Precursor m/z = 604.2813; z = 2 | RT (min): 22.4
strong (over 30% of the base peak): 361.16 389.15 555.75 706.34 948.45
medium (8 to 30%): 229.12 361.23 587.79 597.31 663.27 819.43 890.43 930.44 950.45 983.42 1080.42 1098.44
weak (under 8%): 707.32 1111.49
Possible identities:
1. VC(cam)EIC(cam)ANSVR: fairly confident
PTMs: carbamidomethylation on C2 and carbamidomethylation on C5; Cleavages seen: 3 of 9; Species: Flavobacterium johnsoniae; Neutral mass: 1206.548 Da; Residues the ladder does not order: V1-C2, C5-R10
Ion assignments: y6 706.34, y8 948.45, b3 389.15, a3 361.16, y8-H2O 930.44, y7 819.43

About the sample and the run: Organism: Flavobacterium johnsoniae. Sample conditions: medium: CYE medium. The proteins underwent trypsin digestion. Which instrument? timsTOF Pro.